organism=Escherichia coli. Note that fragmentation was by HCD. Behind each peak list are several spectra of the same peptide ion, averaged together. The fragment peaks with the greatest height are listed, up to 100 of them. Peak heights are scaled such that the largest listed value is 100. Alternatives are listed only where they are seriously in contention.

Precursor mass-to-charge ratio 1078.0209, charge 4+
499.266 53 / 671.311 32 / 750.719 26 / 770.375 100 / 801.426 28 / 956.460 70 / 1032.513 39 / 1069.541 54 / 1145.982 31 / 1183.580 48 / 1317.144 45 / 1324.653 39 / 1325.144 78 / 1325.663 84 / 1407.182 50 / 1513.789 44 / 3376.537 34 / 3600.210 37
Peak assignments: 499.266 -> b5, 671.311 -> b7 +GD, 770.375 -> b8 +V, 956.460 -> b9 +W, 1069.541 -> b10 +L, 1183.580 -> b11 +N, 1324.653 -> b24^2, 1325.144 -> b24^2 M+1, 1325.663 -> b24^2 M+2
Interpretation: RLGGN[Deamidated]GDVWLNAN[Deamidated]EYPTAVEFQLTQQTLNRYPEC[Carbamidomethyl]QPK - less likely / RLGGN[Deamidated]GDVWLNANEYPTAVEFQLTQQTLN[Deamidated]RYPEC[Carbamidomethyl]QPK - less likely